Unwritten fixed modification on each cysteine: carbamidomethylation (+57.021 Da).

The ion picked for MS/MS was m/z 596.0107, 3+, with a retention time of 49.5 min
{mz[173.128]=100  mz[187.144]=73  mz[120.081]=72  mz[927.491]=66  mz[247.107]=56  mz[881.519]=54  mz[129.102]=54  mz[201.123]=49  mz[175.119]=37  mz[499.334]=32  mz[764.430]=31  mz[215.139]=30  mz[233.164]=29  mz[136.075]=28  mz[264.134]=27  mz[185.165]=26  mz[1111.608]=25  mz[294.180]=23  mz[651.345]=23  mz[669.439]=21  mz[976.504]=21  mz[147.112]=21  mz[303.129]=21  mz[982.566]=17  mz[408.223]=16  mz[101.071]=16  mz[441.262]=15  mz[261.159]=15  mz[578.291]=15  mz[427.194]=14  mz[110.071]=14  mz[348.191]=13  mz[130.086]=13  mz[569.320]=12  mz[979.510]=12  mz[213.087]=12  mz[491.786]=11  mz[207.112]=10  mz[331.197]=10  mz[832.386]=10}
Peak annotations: 175.119: y1, 499.334: y4, 669.439: y6, 881.519: y8, 441.262: y8++, 982.566: y9, 491.786: y9++, 1111.608: y10, 201.123: b2, 348.191: b3, 173.128: a2, 120.081: imm(F)
Peptide: TVFITIETPDGIPVKR, 0.99
PTMs: none; Molecular formula: C82H136N20O24; Bonds covered: 8 of 15; Protein match: Complement C3 (C3, Q2UVX4); Residues: 161-176; Protein's organism: Bos taurus; Peptide ends: one end was not made by the enzyme; Residues the ladder does not order: T1-V2, I4-I6, P9-D10, G11-I12, P13-K15

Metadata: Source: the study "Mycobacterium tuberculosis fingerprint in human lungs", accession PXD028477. Organisms in this study: Homo sapiens and Mycobacterium tuberculosis H37Rv. Sample conditions: material: exhaled breath condensate; extract: total protein, trypsin digest. The digesting enzyme was trypsin. Spectra from Q Exactive HF-X.